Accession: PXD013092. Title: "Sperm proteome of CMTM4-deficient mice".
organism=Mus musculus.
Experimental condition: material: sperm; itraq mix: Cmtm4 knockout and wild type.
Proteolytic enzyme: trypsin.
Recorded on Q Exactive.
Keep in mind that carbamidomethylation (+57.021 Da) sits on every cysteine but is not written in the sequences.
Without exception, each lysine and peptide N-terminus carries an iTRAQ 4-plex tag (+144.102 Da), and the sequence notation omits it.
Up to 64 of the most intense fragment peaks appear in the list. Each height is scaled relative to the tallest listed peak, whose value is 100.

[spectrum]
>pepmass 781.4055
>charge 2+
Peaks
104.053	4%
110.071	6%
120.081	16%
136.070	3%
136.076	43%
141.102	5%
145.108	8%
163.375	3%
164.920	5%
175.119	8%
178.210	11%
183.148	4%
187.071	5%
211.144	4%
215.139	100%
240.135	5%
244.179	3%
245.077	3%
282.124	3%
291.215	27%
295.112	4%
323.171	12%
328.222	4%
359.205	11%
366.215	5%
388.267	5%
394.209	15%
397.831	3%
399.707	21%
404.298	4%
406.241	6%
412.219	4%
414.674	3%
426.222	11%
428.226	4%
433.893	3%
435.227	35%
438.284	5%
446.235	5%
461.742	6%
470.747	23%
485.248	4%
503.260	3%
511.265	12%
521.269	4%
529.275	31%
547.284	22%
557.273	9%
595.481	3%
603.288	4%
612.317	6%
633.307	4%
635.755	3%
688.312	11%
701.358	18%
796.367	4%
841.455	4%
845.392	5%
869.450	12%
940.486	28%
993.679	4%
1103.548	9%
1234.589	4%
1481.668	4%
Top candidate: VDSTPGPAAYMLPV
Match probability: 99%
Modifications: only the fixed ones
Matched intensity: 55%
Bond coverage: 10 of 13
Protein: Ciliary microtubule associated protein 1A (Cimap1a, Q920N1)
Position in protein: 133-146
Species: Mus musculus
Neutral mass: 1560.796 Da
Annotated peaks: 215.139: y2+ +PV; 328.222: y3+ +L; 244.179: b1+ +V; 359.205: b2+ +D; 446.235: b3+ +S; 547.284: b4+ +T; 701.358: b6+ +PG; 869.450: b8+ +PA; 940.486: b9+ +A; 1103.548: b10+ +Y; 1234.589: b11+ +M; 428.226: b3-H2O+; 529.275: b4-H2O+; 841.455: a8+; 183.148: internal-LP-CO; 211.144: internal-LP; 240.135: internal-PAA; 295.112: internal-YM; 323.171: internal-PGPA; 394.209: internal-PGPAA; 557.273: internal-PGPAAY; 104.053: imm M; 136.076: imm Y; 145.108: whole tag